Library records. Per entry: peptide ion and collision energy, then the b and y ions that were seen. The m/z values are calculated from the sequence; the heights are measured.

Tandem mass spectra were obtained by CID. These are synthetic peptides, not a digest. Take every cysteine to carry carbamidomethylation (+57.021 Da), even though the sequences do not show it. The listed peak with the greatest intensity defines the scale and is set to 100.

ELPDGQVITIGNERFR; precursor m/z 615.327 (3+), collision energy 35
mz:175.119 relInt:1 ann:y1
mz:239.648 relInt:1 ann:y3++
mz:243.134 relInt:7 ann:b2
mz:304.169 relInt:1 ann:y4++
mz:322.187 relInt:1 ann:y2
mz:340.187 relInt:1 ann:b3
mz:361.191 relInt:1 ann:y5++
mz:389.701 relInt:3 ann:y6++
mz:446.243 relInt:2 ann:y7++
mz:455.214 relInt:1 ann:b4
mz:478.288 relInt:1 ann:y3
mz:512.235 relInt:1 ann:b5
mz:553.309 relInt:16 ann:y9++
mz:602.844 relInt:5 ann:y10++
mz:607.331 relInt:1 ann:y4
mz:640.294 relInt:1 ann:b6
mz:666.873 relInt:5 ann:y11++
mz:695.383 relInt:8 ann:y12++
mz:721.374 relInt:5 ann:y5
mz:752.897 relInt:17 ann:y13++
mz:801.423 relInt:100 ann:y14++
mz:835.431 relInt:1 ann:b15++
mz:852.446 relInt:1 ann:b8
mz:857.965 relInt:1 ann:y15++
mz:1105.611 relInt:1 ann:y9

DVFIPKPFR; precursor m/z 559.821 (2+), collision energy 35
mz:175.119 relInt:1 ann:y1
mz:215.103 relInt:8 ann:b2
mz:274.171 relInt:1 ann:y4++
mz:322.698 relInt:9 ann:y5++
mz:350.705 relInt:1 ann:b6++
mz:362.171 relInt:38 ann:b3
mz:379.240 relInt:7 ann:y6++
mz:399.231 relInt:1 ann:b7++
mz:419.240 relInt:6 ann:y3
mz:452.774 relInt:18 ann:y7++
mz:475.255 relInt:5 ann:b4
mz:502.308 relInt:9 ann:y8++
mz:547.335 relInt:2 ann:y4
mz:572.308 relInt:1 ann:b5
mz:644.388 relInt:100 ann:y5
mz:700.403 relInt:1 ann:b6
mz:757.472 relInt:7 ann:y6
mz:797.456 relInt:1 ann:b7
mz:904.540 relInt:6 ann:y7
mz:944.524 relInt:1 ann:b8
mz:1003.609 relInt:1 ann:y8

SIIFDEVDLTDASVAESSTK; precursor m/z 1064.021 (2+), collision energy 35
mz:314.207 relInt:1 ann:b3
mz:335.193 relInt:5 ann:y3
mz:422.225 relInt:13 ann:y4
mz:461.276 relInt:1 ann:b4
mz:551.267 relInt:14 ann:y5
mz:576.303 relInt:4 ann:b5
mz:622.304 relInt:61 ann:y6
mz:662.317 relInt:1 ann:y13++
mz:705.345 relInt:5 ann:b6
mz:721.373 relInt:27 ann:y7
mz:776.373 relInt:3 ann:y15++
mz:804.414 relInt:14 ann:b7
mz:808.405 relInt:56 ann:y8
mz:879.442 relInt:28 ann:y9
mz:907.421 relInt:13 ann:y17++
mz:919.441 relInt:17 ann:b8
mz:963.963 relInt:18 ann:y18++
mz:994.469 relInt:80 ann:y10
mz:1020.505 relInt:5 ann:y19++
mz:1032.525 relInt:33 ann:b9
mz:1095.516 relInt:100 ann:y11
mz:1133.573 relInt:20 ann:b10
mz:1208.600 relInt:33 ann:y12
mz:1248.599 relInt:17 ann:b11
mz:1319.637 relInt:25 ann:b12
mz:1323.627 relInt:87 ann:y13
mz:1406.669 relInt:17 ann:b13
mz:1422.696 relInt:26 ann:y14
mz:1505.737 relInt:9 ann:b14
mz:1551.738 relInt:13 ann:y15
mz:1576.774 relInt:15 ann:b15
mz:1666.765 relInt:13 ann:y16
mz:1705.817 relInt:15 ann:b16
mz:1792.849 relInt:7 ann:b17
mz:1813.834 relInt:6 ann:y17
mz:1879.881 relInt:4 ann:b18
mz:1926.918 relInt:1 ann:y18
mz:1980.928 relInt:3 ann:b19

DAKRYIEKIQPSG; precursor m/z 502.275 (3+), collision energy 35
mz:158.087 relInt:1 ann:b3++
mz:163.071 relInt:4 ann:y2
mz:187.071 relInt:7 ann:b2
mz:236.137 relInt:1 ann:b4++
mz:260.124 relInt:50 ann:y3
mz:315.166 relInt:1 ann:b3
mz:315.184 relInt:1 ann:y6++
mz:317.669 relInt:2 ann:b5++
mz:374.211 relInt:9 ann:b6++
mz:388.183 relInt:3 ann:y4
mz:436.248 relInt:5 ann:y8++
mz:471.267 relInt:100 ann:b4
mz:502.780 relInt:1 ann:b8++
mz:517.779 relInt:1 ann:y9++
mz:559.322 relInt:21 ann:b9++
mz:595.830 relInt:14 ann:y10++
mz:623.351 relInt:84 ann:b10++
mz:629.362 relInt:9 ann:y6
mz:634.331 relInt:3 ann:b5
mz:659.878 relInt:64 ann:y11++
mz:671.878 relInt:11 ann:b11++
mz:695.396 relInt:7 ann:y12++
mz:715.394 relInt:11 ann:b12++
mz:747.415 relInt:6 ann:b6
mz:758.404 relInt:15 ann:y7
mz:871.488 relInt:1 ann:y8
mz:876.457 relInt:6 ann:b7
mz:1004.552 relInt:2 ann:b8
mz:1034.552 relInt:1 ann:y9
mz:1117.636 relInt:1 ann:b9
mz:1245.695 relInt:1 ann:b10

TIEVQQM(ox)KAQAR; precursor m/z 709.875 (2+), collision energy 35
mz:215.139 relInt:3 ann:b2
mz:246.156 relInt:10 ann:y2
mz:344.182 relInt:19 ann:b3
mz:374.215 relInt:13 ann:y3
mz:443.250 relInt:10 ann:b4
mz:445.252 relInt:41 ann:y4
mz:487.752 relInt:2 ann:b8++
mz:488.753 relInt:14 ann:y8++
mz:538.287 relInt:75 ann:y9++
mz:571.309 relInt:14 ann:b5
mz:573.347 relInt:14 ann:y5
mz:602.809 relInt:100 ann:y10++
mz:622.819 relInt:8 ann:b11++
mz:659.351 relInt:5 ann:y11++
mz:699.367 relInt:24 ann:b6
mz:720.382 relInt:16 ann:y6
mz:846.403 relInt:6 ann:b7
mz:848.441 relInt:26 ann:y7
mz:974.498 relInt:6 ann:b8
mz:976.499 relInt:38 ann:y8
mz:1045.535 relInt:11 ann:b9
mz:1075.568 relInt:15 ann:y9
mz:1173.593 relInt:8 ann:b10
mz:1204.610 relInt:13 ann:y10
mz:1244.630 relInt:6 ann:b11

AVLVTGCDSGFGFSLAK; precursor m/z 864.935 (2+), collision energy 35
mz:284.197 relInt:19 ann:b3
mz:331.234 relInt:5 ann:y3
mz:383.265 relInt:18 ann:b4
mz:418.266 relInt:26 ann:y4
mz:457.243 relInt:2 ann:y9++
mz:484.313 relInt:13 ann:b5
mz:541.334 relInt:9 ann:b6
mz:565.334 relInt:11 ann:y5
mz:594.771 relInt:2 ann:y11++
mz:622.356 relInt:43 ann:y6
mz:623.282 relInt:15 ann:y12++
mz:673.806 relInt:21 ann:y13++
mz:701.365 relInt:11 ann:b7
mz:723.340 relInt:39 ann:y14++
mz:769.424 relInt:16 ann:y7
mz:779.882 relInt:75 ann:y15++
mz:816.392 relInt:14 ann:b8
mz:826.446 relInt:27 ann:y8
mz:829.416 relInt:8 ann:y16++
mz:903.424 relInt:10 ann:b9
mz:913.478 relInt:19 ann:y9
mz:960.445 relInt:11 ann:b10
mz:1028.505 relInt:26 ann:y10
mz:1107.514 relInt:20 ann:b11
mz:1164.535 relInt:6 ann:b12
mz:1188.535 relInt:35 ann:y11
mz:1245.557 relInt:85 ann:y12
mz:1311.604 relInt:20 ann:b13
mz:1346.604 relInt:100 ann:y13
mz:1398.636 relInt:6 ann:b14
mz:1445.673 relInt:16 ann:y14
mz:1511.720 relInt:10 ann:b15
mz:1558.757 relInt:2 ann:y15
mz:1582.757 relInt:12 ann:b16

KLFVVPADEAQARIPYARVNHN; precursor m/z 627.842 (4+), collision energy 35
mz:195.131 relInt:1 ann:b3++
mz:237.461 relInt:1 ann:y6+++
mz:242.119 relInt:3 ann:y4++
mz:242.186 relInt:3 ann:b2
mz:270.120 relInt:1 ann:y2
mz:294.199 relInt:1 ann:b5++
mz:324.167 relInt:1 ann:y8+++
mz:378.244 relInt:1 ann:b7++
mz:384.163 relInt:1 ann:y3
mz:389.255 relInt:2 ann:b3
mz:413.895 relInt:1 ann:y10+++
mz:435.758 relInt:1 ann:b8++
mz:437.574 relInt:1 ann:y11+++
mz:480.260 relInt:1 ann:y12+++
mz:483.231 relInt:1 ann:y4
mz:485.746 relInt:2 ann:y8++
mz:488.323 relInt:6 ann:b4
mz:500.279 relInt:1 ann:b9++
mz:503.939 relInt:10 ann:y13+++
mz:513.628 relInt:1 ann:b14+++
mz:535.798 relInt:3 ann:b10++
mz:542.288 relInt:2 ann:y9++
mz:545.979 relInt:1 ann:b15+++
mz:546.953 relInt:17 ann:y14+++
mz:585.296 relInt:1 ann:y15+++
mz:587.392 relInt:15 ann:b5
mz:599.827 relInt:32 ann:b11++
mz:635.346 relInt:10 ann:b12++
mz:639.332 relInt:1 ann:y5
mz:641.326 relInt:65 ann:y17+++
mz:655.857 relInt:3 ann:y11++
mz:676.046 relInt:2 ann:b18+++
mz:684.444 relInt:1 ann:b6
mz:707.371 relInt:6 ann:y19+++
mz:709.069 relInt:1 ann:b19+++
mz:710.369 relInt:1 ann:y6
mz:713.396 relInt:1 ann:b13++
mz:719.887 relInt:3 ann:y12++
mz:747.083 relInt:6 ann:b20+++
mz:755.405 relInt:9 ann:y13++
mz:755.481 relInt:9 ann:b7
mz:756.394 relInt:18 ann:y20+++
mz:769.938 relInt:3 ann:b14++
mz:794.089 relInt:19 ann:y21+++
mz:818.464 relInt:1 ann:b15++
mz:819.927 relInt:7 ann:y14++
mz:870.508 relInt:7 ann:b8
mz:873.433 relInt:1 ann:y7
mz:877.440 relInt:9 ann:y15++
mz:899.996 relInt:1 ann:b16++
mz:912.959 relInt:8 ann:y16++
mz:961.485 relInt:100 ann:y17++
mz:970.485 relInt:3 ann:y8
mz:999.551 relInt:3 ann:b9
mz:1011.019 relInt:17 ann:y18++
mz:1013.565 relInt:1 ann:b18++
mz:1060.553 relInt:10 ann:y19++
mz:1063.099 relInt:1 ann:b19++
mz:1070.588 relInt:1 ann:b10
mz:1083.569 relInt:1 ann:y9
mz:1134.088 relInt:1 ann:y20++
mz:1188.650 relInt:1 ann:b21++
mz:1190.630 relInt:1 ann:y21++
mz:1198.647 relInt:1 ann:b11
mz:1239.671 relInt:1 ann:y10
mz:1538.869 relInt:1 ann:b14

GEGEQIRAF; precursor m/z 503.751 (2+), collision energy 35
mz:166.086 relInt:19 ann:y1
mz:187.071 relInt:30 ann:b2
mz:237.123 relInt:22 ann:y2
mz:244.093 relInt:8 ann:b3
mz:317.687 relInt:5 ann:y5++
mz:373.135 relInt:19 ann:b4
mz:382.208 relInt:2 ann:y6++
mz:385.693 relInt:4 ann:b7++
mz:393.224 relInt:100 ann:y3
mz:410.719 relInt:33 ann:y7++
mz:421.212 relInt:30 ann:b8++
mz:475.241 relInt:2 ann:y8++
mz:614.278 relInt:41 ann:b6
mz:634.367 relInt:55 ann:y5
mz:763.410 relInt:7 ann:y6
mz:770.379 relInt:40 ann:b7
mz:820.431 relInt:53 ann:y7
mz:841.416 relInt:33 ann:b8

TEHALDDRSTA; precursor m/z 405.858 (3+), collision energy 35
mz:191.103 relInt:3 ann:y2
mz:220.100 relInt:1 ann:b4++
mz:231.098 relInt:6 ann:b2
mz:275.135 relInt:1 ann:y5++
mz:276.642 relInt:32 ann:b5++
mz:278.135 relInt:4 ann:y3
mz:332.648 relInt:20 ann:y6++
mz:334.156 relInt:54 ann:b6++
mz:368.156 relInt:8 ann:b3
mz:389.190 relInt:14 ann:y7++
mz:391.669 relInt:13 ann:b7++
mz:434.236 relInt:9 ann:y4
mz:439.194 relInt:12 ann:b4
mz:469.720 relInt:18 ann:b8++
mz:493.239 relInt:23 ann:y9++
mz:513.236 relInt:24 ann:b9++
mz:549.263 relInt:48 ann:y5
mz:552.278 relInt:14 ann:b5
mz:557.760 relInt:14 ann:y10++
mz:563.760 relInt:100 ann:b10++
mz:664.290 relInt:50 ann:y6
mz:667.305 relInt:7 ann:b6
mz:777.374 relInt:1 ann:y7
mz:782.332 relInt:1 ann:b7
mz:848.411 relInt:1 ann:y8

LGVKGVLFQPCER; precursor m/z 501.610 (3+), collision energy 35
mz:171.113 relInt:5 ann:b2
mz:175.119 relInt:6 ann:y1
mz:228.152 relInt:1 ann:b5++
mz:232.600 relInt:1 ann:y3++
mz:270.181 relInt:2 ann:b3
mz:281.126 relInt:40 ann:y4++
mz:304.162 relInt:2 ann:y2
mz:334.229 relInt:3 ann:b7++
mz:345.155 relInt:6 ann:y5++
mz:398.276 relInt:6 ann:b4
mz:407.763 relInt:22 ann:b8++
mz:418.690 relInt:9 ann:y6++
mz:455.298 relInt:2 ann:b5
mz:464.192 relInt:5 ann:y3
mz:471.792 relInt:100 ann:b9++
mz:475.232 relInt:4 ann:y7++
mz:524.766 relInt:3 ann:y8++
mz:553.277 relInt:1 ann:y9++
mz:554.366 relInt:2 ann:b6
mz:561.245 relInt:89 ann:y4
mz:600.334 relInt:2 ann:b11++
mz:617.324 relInt:14 ann:y10++
mz:664.855 relInt:3 ann:b12++
mz:666.858 relInt:1 ann:y11++
mz:667.450 relInt:13 ann:b7
mz:689.304 relInt:11 ann:y5
mz:695.369 relInt:35 ann:y12++
mz:814.519 relInt:9 ann:b8
mz:836.372 relInt:1 ann:y6
mz:942.577 relInt:10 ann:b9

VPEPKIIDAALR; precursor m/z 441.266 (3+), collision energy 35
mz:175.119 relInt:1 ann:y1
mz:180.124 relInt:1 ann:y3++
mz:197.128 relInt:6 ann:b2
mz:215.642 relInt:1 ann:y4++
mz:273.156 relInt:2 ann:y5++
mz:276.163 relInt:1 ann:b5++
mz:288.203 relInt:5 ann:y2
mz:326.171 relInt:11 ann:b3
mz:329.698 relInt:3 ann:y6++
mz:332.705 relInt:2 ann:b6++
mz:359.240 relInt:9 ann:y3
mz:386.240 relInt:3 ann:y7++
mz:389.247 relInt:7 ann:b7++
mz:423.224 relInt:1 ann:b4
mz:430.277 relInt:15 ann:y4
mz:446.761 relInt:1 ann:b8++
mz:450.287 relInt:4 ann:y8++
mz:482.279 relInt:4 ann:b9++
mz:498.814 relInt:57 ann:y9++
mz:517.798 relInt:2 ann:b10++
mz:545.304 relInt:28 ann:y5
mz:551.319 relInt:5 ann:b5
mz:563.335 relInt:33 ann:y10++
mz:574.340 relInt:1 ann:b11++
mz:611.861 relInt:100 ann:y11++
mz:658.388 relInt:6 ann:y6
mz:664.403 relInt:3 ann:b6
mz:771.472 relInt:4 ann:y7
mz:777.487 relInt:2 ann:b7
mz:892.514 relInt:1 ann:b8
mz:899.567 relInt:1 ann:y8
mz:996.620 relInt:2 ann:y9
mz:1034.588 relInt:1 ann:b10

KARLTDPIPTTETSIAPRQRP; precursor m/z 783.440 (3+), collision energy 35
mz:235.166 relInt:1 ann:b4++
mz:272.172 relInt:1 ann:y2
mz:285.690 relInt:1 ann:b5++
mz:327.196 relInt:1 ann:y5++
mz:343.203 relInt:1 ann:b6++
mz:356.240 relInt:1 ann:b3
mz:400.230 relInt:1 ann:y3
mz:419.256 relInt:1 ann:y7++
mz:448.272 relInt:1 ann:b8++
mz:469.325 relInt:1 ann:b4
mz:496.798 relInt:1 ann:b9++
mz:513.296 relInt:3 ann:y9++
mz:547.322 relInt:1 ann:b10++
mz:556.331 relInt:1 ann:y4
mz:570.372 relInt:1 ann:b5
mz:577.817 relInt:1 ann:y10++
mz:628.341 relInt:3 ann:y11++
mz:653.384 relInt:3 ann:y5
mz:678.865 relInt:2 ann:y12++
mz:685.399 relInt:44 ann:b6
mz:724.421 relInt:3 ann:y6
mz:727.392 relInt:10 ann:y13++
mz:756.407 relInt:5 ann:b14++
mz:783.934 relInt:1 ann:y14++
mz:832.460 relInt:100 ann:y15++
mz:837.505 relInt:1 ann:y7
mz:848.467 relInt:1 ann:b16++
mz:895.536 relInt:4 ann:b8
mz:924.537 relInt:2 ann:y8
mz:940.497 relInt:2 ann:y17++
mz:975.044 relInt:2 ann:b18++
mz:992.589 relInt:1 ann:b9
mz:997.039 relInt:2 ann:y18++
mz:1025.585 relInt:2 ann:y9
mz:1039.074 relInt:1 ann:b19++
mz:1093.636 relInt:1 ann:b10
mz:1110.608 relInt:2 ann:y20++
mz:1154.628 relInt:1 ann:y10
mz:1194.684 relInt:1 ann:b11
mz:1255.675 relInt:1 ann:y11
mz:1323.727 relInt:2 ann:b12
mz:1356.723 relInt:1 ann:y12
mz:1424.774 relInt:1 ann:b13
mz:1453.776 relInt:1 ann:y13
mz:1624.891 relInt:1 ann:b15

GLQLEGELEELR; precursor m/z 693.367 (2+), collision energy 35
mz:288.203 relInt:10 ann:y2
mz:299.171 relInt:14 ann:b3
mz:394.711 relInt:1 ann:y6++
mz:412.255 relInt:11 ann:b4
mz:417.246 relInt:22 ann:y3
mz:423.222 relInt:1 ann:y7++
mz:487.743 relInt:1 ann:y8++
mz:541.298 relInt:42 ann:b5
mz:544.285 relInt:1 ann:y9++
mz:546.288 relInt:33 ann:y4
mz:598.320 relInt:6 ann:b6
mz:608.314 relInt:33 ann:y10++
mz:659.372 relInt:25 ann:y5
mz:727.362 relInt:12 ann:b7
mz:788.415 relInt:14 ann:y6
mz:840.446 relInt:22 ann:b8
mz:845.436 relInt:100 ann:y7
mz:969.489 relInt:19 ann:b9
mz:974.479 relInt:46 ann:y8
mz:1087.563 relInt:35 ann:y9
mz:1098.531 relInt:13 ann:b10
mz:1211.615 relInt:17 ann:b11
mz:1215.622 relInt:2 ann:y10
mz:1328.706 relInt:1 ann:y11

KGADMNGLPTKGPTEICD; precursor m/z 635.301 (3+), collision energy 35
mz:186.124 relInt:1 ann:b2
mz:252.118 relInt:1 ann:b5++
mz:257.161 relInt:1 ann:b3
mz:294.075 relInt:21 ann:y2
mz:309.139 relInt:1 ann:b6++
mz:337.650 relInt:1 ann:b7++
mz:372.188 relInt:3 ann:b4
mz:394.192 relInt:10 ann:b8++
mz:407.159 relInt:13 ann:y3
mz:460.213 relInt:2 ann:y8++
mz:493.242 relInt:8 ann:b10++
mz:503.228 relInt:5 ann:b5
mz:510.737 relInt:1 ann:y9++
mz:536.202 relInt:3 ann:y4
mz:557.290 relInt:15 ann:b11++
mz:559.263 relInt:70 ann:y10++
mz:585.800 relInt:15 ann:b12++
mz:615.805 relInt:3 ann:y11++
mz:617.271 relInt:21 ann:b6
mz:644.316 relInt:1 ann:y12++
mz:674.293 relInt:12 ann:b7
mz:684.851 relInt:7 ann:b14++
mz:701.338 relInt:1 ann:y13++
mz:734.303 relInt:2 ann:y6
mz:749.372 relInt:45 ann:b15++
mz:787.377 relInt:38 ann:b8
mz:791.324 relInt:6 ann:y7
mz:805.914 relInt:100 ann:b16++
mz:824.371 relInt:3 ann:y15++
mz:884.429 relInt:1 ann:b9
mz:885.929 relInt:43 ann:b17++
mz:888.401 relInt:4 ann:y17++
mz:919.419 relInt:1 ann:y8
mz:985.477 relInt:3 ann:b10
mz:1020.467 relInt:1 ann:y9
mz:1113.572 relInt:1 ann:b11
mz:1117.519 relInt:12 ann:y10
mz:1170.594 relInt:1 ann:b12
mz:1230.604 relInt:1 ann:y11
mz:1267.646 relInt:1 ann:b13